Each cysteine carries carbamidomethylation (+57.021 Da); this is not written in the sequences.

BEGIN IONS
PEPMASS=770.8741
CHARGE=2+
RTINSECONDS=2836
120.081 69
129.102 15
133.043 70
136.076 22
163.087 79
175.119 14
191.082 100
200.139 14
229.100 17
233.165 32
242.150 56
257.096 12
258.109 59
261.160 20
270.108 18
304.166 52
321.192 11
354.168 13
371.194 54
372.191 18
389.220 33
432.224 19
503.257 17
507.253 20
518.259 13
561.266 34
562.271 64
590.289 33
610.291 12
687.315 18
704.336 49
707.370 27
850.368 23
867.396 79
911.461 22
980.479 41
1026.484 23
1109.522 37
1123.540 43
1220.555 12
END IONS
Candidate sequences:
* [+43.0058]-FLQEIYNSNNQK (high, 90%)
Modifications: carbamylation on the N-terminus; Chemical formula: C67H101N19O23; Precursor mass error: +1.2 ppm; Share of listed intensity explained: 64%; Protein: Fibrinogen gamma chain (FGG, A0A8D1JIK3); Protein's organism: Sus scrofa; Order not shown by the fragments: N9-K12
Interpreted peaks:
m/z 191.082: b(1)
m/z 163.087: a(1)
m/z 867.396: y(7)
m/z 120.081: Imm-F
m/z 258.109: internal-QE
m/z 242.150: internal-LQ
m/z 371.194: internal-LQE
m/z 304.166: b(2)
m/z 704.336: y(6)
m/z 980.479: y(8)
m/z 1109.522: y(9)
m/z 561.266: b(4)
m/z 590.289: y(5)
m/z 850.368: y(7)-NH3
m/z 136.076: Imm-Y
m/z 432.224: b(3)
m/z 372.191: y(3)-NH3
m/z 503.257: y(4)
m/z 129.102: y(1)-H2O
m/z 610.291: y(10)-H2O^2+
m/z 1220.555: y(10)-NH3

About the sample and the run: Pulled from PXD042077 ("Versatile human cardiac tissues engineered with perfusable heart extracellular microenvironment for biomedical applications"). The sample under study is from Sus scrofa domesticus. Recorded for this sample: material: decellularized heart extracellular matrix hydrogel. Digestion of the proteins employed trypsin. Spectra from Q Exactive HF, fragmentation method HCD.